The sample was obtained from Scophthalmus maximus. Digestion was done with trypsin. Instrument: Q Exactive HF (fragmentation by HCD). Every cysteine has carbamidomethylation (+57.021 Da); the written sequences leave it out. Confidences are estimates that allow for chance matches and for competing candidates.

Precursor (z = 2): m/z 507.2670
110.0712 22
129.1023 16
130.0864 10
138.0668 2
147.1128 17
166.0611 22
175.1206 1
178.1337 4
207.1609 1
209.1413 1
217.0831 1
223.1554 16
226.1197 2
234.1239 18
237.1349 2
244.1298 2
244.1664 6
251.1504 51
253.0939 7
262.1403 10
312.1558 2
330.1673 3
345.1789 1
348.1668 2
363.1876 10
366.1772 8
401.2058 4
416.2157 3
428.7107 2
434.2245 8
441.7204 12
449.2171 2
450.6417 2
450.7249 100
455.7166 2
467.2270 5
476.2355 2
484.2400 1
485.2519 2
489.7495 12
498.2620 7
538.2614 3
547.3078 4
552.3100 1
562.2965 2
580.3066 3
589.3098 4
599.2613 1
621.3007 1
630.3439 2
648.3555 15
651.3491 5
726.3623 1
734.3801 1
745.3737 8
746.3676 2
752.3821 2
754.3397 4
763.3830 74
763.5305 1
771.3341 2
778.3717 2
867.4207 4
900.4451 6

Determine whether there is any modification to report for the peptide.
No.

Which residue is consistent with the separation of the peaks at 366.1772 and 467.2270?
The peaks are 101.0498 apart, matching threonine (T) with residue mass 101.0477.

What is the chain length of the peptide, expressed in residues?
Number of residues: 9.

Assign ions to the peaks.
110.0712: imm. H, 129.1023: y1-H2O, 130.0864: y1-NH3, 147.1128: y1, 217.0831: int DT, 223.1554: a2, 244.1298: y2-H2O, 251.1504: b2, 253.0939: int HD, 262.1403: y2, 312.1558: int DTL-H2O, 330.1673: int DTL, 345.1789: y3-H2O, 348.1668: b3-H2O, 363.1876: y3, 366.1772: b3, 401.2058: int DTLA, 416.2157: y4-H2O, 434.2245: y4, 441.7204: y8-H2O++, 449.2171: b4-H2O, 450.7249: y8++, 467.2270: b4, 498.2620: p-H2O++, 547.3078: y5, 552.3100: a5, 562.2965: b5-H2O, 580.3066: b5, 630.3439: y6-H2O, 648.3555: y6, 651.3491: b6, 734.3801: b7-H2O, 745.3737: y7-H2O, 763.3830: y7, 867.4207: b8, 900.4451: y8

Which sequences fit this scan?
LHDTLATDK
Assignment confidence: confident, 99%

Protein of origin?
Signal peptidase complex subunit 2 (SMAX5B_017179, A0A2U9B6E1), residues 91 to 99; number of other genes with the same peptide: 2.

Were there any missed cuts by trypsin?
None.

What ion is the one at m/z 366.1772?
What appears at m/z 366.1772 is b3, namely the first 3 residues (LHD), charge 1+.

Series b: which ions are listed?
b2, b3, b4, b5, b6 and b8.